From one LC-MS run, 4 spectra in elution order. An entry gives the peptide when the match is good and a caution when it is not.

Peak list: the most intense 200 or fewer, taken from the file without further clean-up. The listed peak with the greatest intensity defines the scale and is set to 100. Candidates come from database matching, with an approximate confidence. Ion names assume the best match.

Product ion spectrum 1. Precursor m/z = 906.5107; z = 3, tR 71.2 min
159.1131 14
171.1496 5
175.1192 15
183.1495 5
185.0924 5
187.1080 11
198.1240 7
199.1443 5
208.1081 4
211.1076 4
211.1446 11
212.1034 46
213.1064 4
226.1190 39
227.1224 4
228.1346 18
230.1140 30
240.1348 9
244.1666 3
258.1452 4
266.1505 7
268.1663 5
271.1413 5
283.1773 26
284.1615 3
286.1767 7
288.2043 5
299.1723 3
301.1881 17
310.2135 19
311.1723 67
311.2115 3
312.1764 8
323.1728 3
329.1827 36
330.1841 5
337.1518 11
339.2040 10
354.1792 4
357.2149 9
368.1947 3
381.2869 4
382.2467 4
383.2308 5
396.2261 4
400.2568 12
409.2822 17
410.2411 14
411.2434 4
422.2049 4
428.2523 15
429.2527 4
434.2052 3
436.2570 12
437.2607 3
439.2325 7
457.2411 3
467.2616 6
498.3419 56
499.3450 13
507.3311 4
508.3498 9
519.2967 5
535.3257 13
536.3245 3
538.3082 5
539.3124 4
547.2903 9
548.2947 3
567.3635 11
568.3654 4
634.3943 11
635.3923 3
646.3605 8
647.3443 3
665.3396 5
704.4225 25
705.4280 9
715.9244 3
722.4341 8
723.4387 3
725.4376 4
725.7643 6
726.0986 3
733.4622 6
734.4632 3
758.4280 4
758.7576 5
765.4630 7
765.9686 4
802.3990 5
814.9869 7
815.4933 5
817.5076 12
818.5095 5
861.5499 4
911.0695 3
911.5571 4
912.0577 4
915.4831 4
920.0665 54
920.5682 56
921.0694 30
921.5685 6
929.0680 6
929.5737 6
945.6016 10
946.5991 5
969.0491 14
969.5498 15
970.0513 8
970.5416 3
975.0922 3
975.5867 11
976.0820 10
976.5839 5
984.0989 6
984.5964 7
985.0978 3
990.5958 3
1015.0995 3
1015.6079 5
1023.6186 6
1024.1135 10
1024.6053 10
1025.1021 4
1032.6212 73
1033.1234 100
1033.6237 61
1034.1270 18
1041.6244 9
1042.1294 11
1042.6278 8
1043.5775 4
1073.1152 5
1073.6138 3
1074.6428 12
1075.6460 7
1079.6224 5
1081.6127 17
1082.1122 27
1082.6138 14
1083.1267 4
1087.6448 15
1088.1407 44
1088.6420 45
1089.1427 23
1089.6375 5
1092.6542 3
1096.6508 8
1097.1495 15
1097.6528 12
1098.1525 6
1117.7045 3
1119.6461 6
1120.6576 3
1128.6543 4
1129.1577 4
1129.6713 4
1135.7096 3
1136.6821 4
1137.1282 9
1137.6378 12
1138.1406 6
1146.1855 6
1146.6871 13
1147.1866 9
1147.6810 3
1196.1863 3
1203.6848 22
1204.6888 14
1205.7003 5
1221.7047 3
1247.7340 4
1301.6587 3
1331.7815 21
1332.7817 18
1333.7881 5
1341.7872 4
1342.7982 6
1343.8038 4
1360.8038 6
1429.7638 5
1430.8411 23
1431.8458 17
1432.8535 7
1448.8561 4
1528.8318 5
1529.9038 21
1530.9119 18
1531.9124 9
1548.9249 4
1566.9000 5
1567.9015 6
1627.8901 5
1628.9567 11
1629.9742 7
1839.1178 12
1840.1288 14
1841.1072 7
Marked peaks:
  175.12 y1
  288.20 y2
  498.34 y4
  665.34 y5
  802.40 y6
  915.48 y7
  1043.58 y8
  1301.66 y10
  1429.76 y11
  1528.83 y12
  1627.89 y13
  969.05 y16++
  1081.61 y18++
  230.11 b3
  329.18 b4
  428.25 b5
  567.36 y5-H3PO4
  704.42 y6-H3PO4
  817.51 y7-H3PO4
  945.60 y8-H3PO4
  1074.64 y9-H3PO4
  1203.68 y10-H3PO4
  1331.78 y11-H3PO4
  1430.84 y12-H3PO4
  715.92 y12-H3PO4++
  1529.90 y13-H3PO4
  765.46 y13-H3PO4++
  1839.12 y16-H3PO4
  920.07 y16-H3PO4++
  984.10 y17-H3PO4++
  1032.62 y18-H3PO4++
  1096.65 y19-H3PO4++
  1137.13 y19-NH3++
  1146.19 y20-H3PO4++
  212.10 b3-H2O
  311.17 b4-H2O
  410.24 b5-H2O
  301.19 a4
  400.26 a5
  159.11 SV-CO internal
  171.15 VV-CO internal
  183.15 PL-CO internal
  187.11 SV internal
  198.12 QP-CO internal
  199.14 VV internal
  211.14 PL internal
  226.12 QP internal
  228.13 VQ internal
  240.13 KE-H2O internal
  258.15 KE internal
  268.17 SVV-H2O internal
  286.18 SVV internal
  310.21 PLV internal
  323.17 PQP internal
  339.20 QPL internal
  354.18 QPQ internal
  357.21 VKE internal
  409.28 PLVV internal
  436.26 PQPL internal
  508.35 PLVVV internal
  535.33 PQPLV internal
  634.39 PQPLVV internal
  213.11 b3-H2O isotope
  227.12 QP internal isotope
  312.18 b4-H2O isotope
  330.18 b4 isotope
  411.24 b5-H2O isotope
  429.25 b5 isotope
  437.26 PQPL internal isotope
  499.35 y4 isotope
  536.32 PQPLV internal isotope
  568.37 y5-H3PO4 isotope
  635.39 PQPLVV internal isotope
  705.43 y6-H3PO4 isotope
  765.97 y13-H3PO4++ isotope
  818.51 y7-H3PO4 isotope
  920.57 y16-H3PO4++ isotope
  921.07 y16-H3PO4++ 2nd isotope
  921.57 y16-H3PO4++ 3rd isotope
  946.60 y8-H3PO4 isotope
  969.55 y16++ isotope
  970.05 y16++ 2nd isotope
  984.60 y17-H3PO4++ isotope
  985.10 y17-H3PO4++ 2nd isotope
  1033.12 y18-H3PO4++ isotope
  1033.62 y18-H3PO4++ 2nd isotope
  1034.13 y18-H3PO4++ 3rd isotope
  1075.65 y9-H3PO4 isotope
  1082.11 y18++ isotope
  1082.61 y18++ 2nd isotope
  1097.15 y19-H3PO4++ isotope
  1097.65 y19-H3PO4++ 2nd isotope
  1098.15 y19-H3PO4++ 3rd isotope
  1137.64 y19-NH3++ isotope
  1138.14 y19-NH3++ 2nd isotope
  1146.69 y20-H3PO4++ isotope
  1147.19 y20-H3PO4++ 2nd isotope
  1147.68 y20-H3PO4++ 3rd isotope
  1204.69 y10-H3PO4 isotope
  1205.70 y10-H3PO4 2nd isotope
  1332.78 y11-H3PO4 isotope
  1333.79 y11-H3PO4 2nd isotope
  1431.85 y12-H3PO4 isotope
  1432.85 y12-H3PO4 2nd isotope
  1530.91 y13-H3PO4 isotope
  1531.91 y13-H3PO4 2nd isotope
  1840.13 y16-H3PO4 isotope
Putative IDs:
#1 AASVVQPQPLVVVKEEKIHS(+79.97)PIIR: almost certain, 99%

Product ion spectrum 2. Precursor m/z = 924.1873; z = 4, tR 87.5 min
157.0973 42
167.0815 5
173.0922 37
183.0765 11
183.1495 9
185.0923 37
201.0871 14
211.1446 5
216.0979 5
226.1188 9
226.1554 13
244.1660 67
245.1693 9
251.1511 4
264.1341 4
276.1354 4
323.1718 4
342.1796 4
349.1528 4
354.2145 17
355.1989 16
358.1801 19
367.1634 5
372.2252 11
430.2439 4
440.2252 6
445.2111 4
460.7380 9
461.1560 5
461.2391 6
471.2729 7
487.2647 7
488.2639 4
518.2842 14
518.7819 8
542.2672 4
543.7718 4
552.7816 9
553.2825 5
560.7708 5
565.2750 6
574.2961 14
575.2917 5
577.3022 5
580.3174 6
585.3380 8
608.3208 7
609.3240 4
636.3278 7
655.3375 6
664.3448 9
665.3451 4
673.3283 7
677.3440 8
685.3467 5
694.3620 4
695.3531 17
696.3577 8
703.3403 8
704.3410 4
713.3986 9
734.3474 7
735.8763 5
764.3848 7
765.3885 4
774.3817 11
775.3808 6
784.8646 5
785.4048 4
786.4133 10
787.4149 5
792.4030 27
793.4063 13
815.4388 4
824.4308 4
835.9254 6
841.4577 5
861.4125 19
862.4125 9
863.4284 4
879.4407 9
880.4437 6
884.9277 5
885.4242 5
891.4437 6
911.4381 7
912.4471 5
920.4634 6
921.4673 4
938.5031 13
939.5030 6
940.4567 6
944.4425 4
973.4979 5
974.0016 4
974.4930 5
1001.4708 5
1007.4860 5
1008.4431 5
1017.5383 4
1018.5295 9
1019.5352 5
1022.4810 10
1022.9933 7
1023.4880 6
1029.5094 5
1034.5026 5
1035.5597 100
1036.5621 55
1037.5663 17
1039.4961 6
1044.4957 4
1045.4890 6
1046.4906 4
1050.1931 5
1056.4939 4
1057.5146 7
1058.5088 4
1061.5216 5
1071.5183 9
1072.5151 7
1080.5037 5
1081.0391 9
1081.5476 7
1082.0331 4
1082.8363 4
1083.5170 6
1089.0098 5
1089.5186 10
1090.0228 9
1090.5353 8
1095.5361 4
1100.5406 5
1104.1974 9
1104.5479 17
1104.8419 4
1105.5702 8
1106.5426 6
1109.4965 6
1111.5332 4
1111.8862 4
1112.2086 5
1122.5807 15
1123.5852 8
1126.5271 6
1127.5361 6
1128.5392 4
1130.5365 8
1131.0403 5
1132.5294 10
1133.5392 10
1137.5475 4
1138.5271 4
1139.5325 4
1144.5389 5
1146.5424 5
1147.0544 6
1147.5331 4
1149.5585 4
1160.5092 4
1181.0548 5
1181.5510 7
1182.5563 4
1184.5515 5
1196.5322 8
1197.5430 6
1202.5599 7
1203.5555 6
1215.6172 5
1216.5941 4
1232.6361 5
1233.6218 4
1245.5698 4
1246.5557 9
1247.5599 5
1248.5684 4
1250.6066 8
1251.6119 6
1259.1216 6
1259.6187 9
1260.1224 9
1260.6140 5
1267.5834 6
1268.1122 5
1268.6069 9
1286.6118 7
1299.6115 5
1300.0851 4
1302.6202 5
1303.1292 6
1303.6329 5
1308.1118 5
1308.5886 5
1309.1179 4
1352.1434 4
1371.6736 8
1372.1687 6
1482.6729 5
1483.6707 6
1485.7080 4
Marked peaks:
  244.17 y2
  372.23 y3
  585.34 y5
  713.40 y6
  841.46 y7
  938.50 y8
  1035.56 y9
  518.28 y9++
  1202.56 y10
  734.35 y12++
  784.86 y13++
  884.93 y15++
  1022.48 y17++
  1267.58 y21++
  1071.52 y27+++
  201.09 b2
  226.16 y2-H2O
  354.21 y3-H2O
  355.20 y3-NH3
  824.43 y7-NH3
  1018.53 y9-NH3
  1184.55 y10-H2O
  1232.64 y11-H3PO4
  685.35 y12-H3PO4++
  735.88 y13-H3PO4++
  835.93 y15-H3PO4++
  940.46 y16-NH3++
  973.50 y17-H3PO4++
  1081.04 y19-H3PO4++
  183.08 b2-H2O
  367.16 b4-H2O
  577.30 b6-H2O
  1371.67 b13-CH4SO
  1482.67 b26-NH3++
  173.09 a2
  157.10 PS-CO internal
  167.08 PS-H2O internal
  183.15 PL-CO internal
  185.09 PS internal
  211.14 PL internal
  216.10 SQ internal
  226.12 PQ internal
  251.15 IH internal
  276.14 QF internal
  323.17 PPQ internal
  342.18 QNV internal
  565.28 PPQQN internal
  664.34 PPQQNV internal
  695.35 PQQNVQ internal
  245.17 y2 isotope
  518.78 y9++ isotope
  665.35 PPQQNV internal isotope
  696.36 PQQNVQ internal isotope
  885.42 y15++ isotope
  939.50 y8 isotope
  974.00 y17-H3PO4++ isotope
  1019.54 y9-NH3 isotope
  1036.56 y9 isotope
  1037.57 y9 2nd isotope
  1081.55 y19-H3PO4++ isotope
  1203.56 y10 isotope
Putative IDs:
#1 EAPSPLMIHSPQM(+15.99)SQFQSLTHQS(+79.97)PPQQNVQPK: more likely than not, 75%
#2 EAPSPLM(+15.99)IHSPQMSQFQSLT(+79.97)HQSPPQQNVQPK: less likely, 15%
Positional isomers that this scan does not fully resolve.

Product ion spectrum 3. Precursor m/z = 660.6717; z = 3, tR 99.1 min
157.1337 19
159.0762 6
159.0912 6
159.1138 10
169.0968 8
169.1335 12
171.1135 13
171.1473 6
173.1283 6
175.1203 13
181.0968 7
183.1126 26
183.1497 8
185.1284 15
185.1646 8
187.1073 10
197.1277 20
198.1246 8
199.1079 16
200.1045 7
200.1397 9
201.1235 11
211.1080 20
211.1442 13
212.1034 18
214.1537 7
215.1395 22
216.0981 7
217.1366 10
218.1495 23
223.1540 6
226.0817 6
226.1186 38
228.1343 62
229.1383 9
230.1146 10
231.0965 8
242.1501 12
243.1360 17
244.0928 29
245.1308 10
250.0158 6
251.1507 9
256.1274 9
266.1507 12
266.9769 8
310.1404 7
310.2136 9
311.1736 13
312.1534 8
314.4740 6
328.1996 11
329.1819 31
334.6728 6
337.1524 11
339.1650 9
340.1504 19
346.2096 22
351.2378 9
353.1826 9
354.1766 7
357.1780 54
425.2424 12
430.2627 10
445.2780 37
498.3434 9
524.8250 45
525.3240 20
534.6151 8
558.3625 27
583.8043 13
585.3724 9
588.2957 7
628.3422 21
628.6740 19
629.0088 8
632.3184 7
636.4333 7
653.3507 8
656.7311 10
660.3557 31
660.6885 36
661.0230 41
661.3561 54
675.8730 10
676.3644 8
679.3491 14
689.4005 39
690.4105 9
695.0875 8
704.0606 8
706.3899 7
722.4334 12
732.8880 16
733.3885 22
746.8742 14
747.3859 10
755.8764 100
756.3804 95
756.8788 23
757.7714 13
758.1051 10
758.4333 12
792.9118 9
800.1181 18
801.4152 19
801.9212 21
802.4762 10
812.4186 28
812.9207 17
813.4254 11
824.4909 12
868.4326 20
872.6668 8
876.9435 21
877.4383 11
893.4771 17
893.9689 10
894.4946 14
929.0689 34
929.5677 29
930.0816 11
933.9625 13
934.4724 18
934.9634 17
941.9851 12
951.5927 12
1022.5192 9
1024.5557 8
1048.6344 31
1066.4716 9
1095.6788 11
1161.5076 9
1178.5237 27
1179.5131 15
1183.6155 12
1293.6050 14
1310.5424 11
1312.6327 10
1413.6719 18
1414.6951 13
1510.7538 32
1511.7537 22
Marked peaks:
  218.15 y2
  346.21 y3
  445.28 y4
  558.36 y5
  689.40 y6
  802.48 y7
  1183.62 y10
  1312.63 y11
  1510.75 y13
  755.88 y13++
  812.42 y14++
  876.94 y15++
  933.96 y16++
  228.13 b2
  357.18 b3
  1178.52 b10
  201.12 y2-NH3
  328.20 y3-H2O
  746.87 y13-H2O++
  868.43 y15-NH3++
  211.11 b2-NH3
  339.17 b3-H2O
  340.15 b3-NH3
  1161.51 b10-NH3
  200.14 a2
  329.18 a3
  229.14 b2 isotope
  756.38 y13++ isotope
  756.88 y13++ 2nd isotope
  812.92 y14++ isotope
  813.43 y14++ 2nd isotope
  877.44 y15++ isotope
  934.47 y16++ isotope
  1511.75 y13 isotope
Putative IDs:
#1 INELPTEETEIMIVQAK, carrying a sodium ion in place of a proton (+21.982 Da) at an undetermined site: highly likely, 90%

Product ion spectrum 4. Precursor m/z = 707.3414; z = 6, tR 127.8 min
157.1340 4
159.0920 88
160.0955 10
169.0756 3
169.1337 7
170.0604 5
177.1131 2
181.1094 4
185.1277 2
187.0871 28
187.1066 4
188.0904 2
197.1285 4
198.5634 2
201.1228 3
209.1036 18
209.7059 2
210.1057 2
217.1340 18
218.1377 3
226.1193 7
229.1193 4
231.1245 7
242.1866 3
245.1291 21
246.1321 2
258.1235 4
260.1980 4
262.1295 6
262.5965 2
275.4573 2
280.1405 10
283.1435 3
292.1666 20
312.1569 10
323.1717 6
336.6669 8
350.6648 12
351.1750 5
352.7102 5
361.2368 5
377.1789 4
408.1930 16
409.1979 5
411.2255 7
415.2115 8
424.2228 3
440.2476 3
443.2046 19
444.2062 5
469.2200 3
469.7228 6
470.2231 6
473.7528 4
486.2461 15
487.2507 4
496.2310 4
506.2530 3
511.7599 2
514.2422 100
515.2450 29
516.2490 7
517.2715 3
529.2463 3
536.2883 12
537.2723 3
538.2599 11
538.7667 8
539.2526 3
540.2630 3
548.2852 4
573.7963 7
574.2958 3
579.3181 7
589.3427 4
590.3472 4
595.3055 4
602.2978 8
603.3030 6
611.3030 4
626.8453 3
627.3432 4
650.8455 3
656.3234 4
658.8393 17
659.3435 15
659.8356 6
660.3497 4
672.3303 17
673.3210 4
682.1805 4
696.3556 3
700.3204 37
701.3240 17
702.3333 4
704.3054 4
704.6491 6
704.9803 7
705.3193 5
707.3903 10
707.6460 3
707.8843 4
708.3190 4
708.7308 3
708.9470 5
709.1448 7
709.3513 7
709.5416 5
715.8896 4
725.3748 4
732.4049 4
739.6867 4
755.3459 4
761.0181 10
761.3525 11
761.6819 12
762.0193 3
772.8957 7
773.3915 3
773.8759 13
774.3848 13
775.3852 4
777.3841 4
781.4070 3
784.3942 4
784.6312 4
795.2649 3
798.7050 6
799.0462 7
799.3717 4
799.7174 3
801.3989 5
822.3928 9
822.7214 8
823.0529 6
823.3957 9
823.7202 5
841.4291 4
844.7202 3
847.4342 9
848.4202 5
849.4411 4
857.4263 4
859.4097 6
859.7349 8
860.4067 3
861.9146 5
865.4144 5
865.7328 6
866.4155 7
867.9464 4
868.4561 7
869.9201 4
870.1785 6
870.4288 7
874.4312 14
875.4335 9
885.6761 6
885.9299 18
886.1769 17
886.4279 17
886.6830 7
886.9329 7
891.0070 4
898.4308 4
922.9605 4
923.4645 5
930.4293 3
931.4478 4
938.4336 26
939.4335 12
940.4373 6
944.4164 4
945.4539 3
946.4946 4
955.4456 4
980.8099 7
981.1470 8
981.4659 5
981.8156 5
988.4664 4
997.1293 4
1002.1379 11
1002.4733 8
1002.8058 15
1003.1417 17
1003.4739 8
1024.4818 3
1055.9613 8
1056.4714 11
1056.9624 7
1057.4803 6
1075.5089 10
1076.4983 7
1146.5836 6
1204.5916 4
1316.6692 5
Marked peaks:
  260.20 y2
  579.32 y5
  938.43 y8
  469.72 y8++
  1075.51 y9
  602.30 y10++
  1316.67 y11
  658.84 y11++
  772.90 y13++
  1055.96 y17++
  704.31 y17+++
  761.02 y19+++
  798.71 y20+++
  822.39 y21+++
  865.41 y22+++
  898.43 y23+++
  1002.14 y26+++
  209.10 b2
  280.14 b3
  443.20 b4
  514.24 b5
  700.32 b6
  350.66 b6++
  773.88 b13++
  242.19 y2-H2O
  777.38 y7-CH4SO
  874.43 y8-CH4SO
  529.25 y9-H2O++
  626.85 y11-CH4SO++
  262.13 b3-H2O
  496.23 b5-H2O
  181.11 a2
  415.21 a4
  486.25 a5
  672.33 a6
  157.13 AL-CO internal
  169.13 PV-CO internal
  185.13 AL internal
  197.13 PV internal
  201.12 VE-CO internal
  217.13 PF-CO internal
  229.12 VE internal
  245.13 PF internal
  258.12 AW internal
  292.17 YK internal
  312.16 PVD internal
  408.19 PFY internal
  411.23 PVDV internal
  440.25 KPVD internal
  536.29 PFYK internal
  611.30 PVDVEA internal
  732.40 PFYKPV internal
  159.09 imm W
  160.10 imm W isotope
  210.11 b2 isotope
  218.14 PF-CO internal isotope
  246.13 PF internal isotope
  409.20 PFY internal isotope
  444.21 b4 isotope
  470.22 y8++ isotope
  487.25 a5 isotope
  515.25 b5 isotope
  516.25 b5 2nd isotope
  627.34 y11-CH4SO++ isotope
  659.34 y11++ isotope
  701.32 b6 isotope
  702.33 b6 2nd isotope
  761.35 y19+++ isotope
  761.68 y19+++ 2nd isotope
  762.02 y19+++ 3rd isotope
  773.39 y13++ isotope
  799.05 y20+++ isotope
  822.72 y21+++ isotope
  823.05 y21+++ 2nd isotope
  875.43 y8-CH4SO isotope
  939.43 y8 isotope
  940.44 y8 2nd isotope
  1002.47 y26+++ isotope
  1002.81 y26+++ 2nd isotope
  1003.14 y26+++ 3rd isotope
  1056.47 y17++ isotope
Putative IDs:
#1 HAAYAWPFYKPVDVEALGLHDYC(+47.98)DIIKHPM(+15.99)DMSTIK: more likely than not, 65%
#2 HAAYAWPFYKPVDVEALGLHDYC(+47.98)DIIKHPMDM(+15.99)STIK: less likely, 15%
Positional isomers that this scan does not fully resolve.

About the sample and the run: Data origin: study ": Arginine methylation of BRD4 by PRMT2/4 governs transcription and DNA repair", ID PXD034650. This sample is of Homo sapiens origin. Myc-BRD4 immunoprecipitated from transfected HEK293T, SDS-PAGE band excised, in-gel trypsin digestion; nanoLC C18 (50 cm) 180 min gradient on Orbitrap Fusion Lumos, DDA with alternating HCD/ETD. Sample conditions: strain: HEK293T; material: Myc-BRD4 immunoprecipitate gel band; genotype: overexpression of Myc-BRD4. Cleaved with trypsin. The mass spectrometer used was Orbitrap Fusion Lumos, with HCD as the fragmentation method.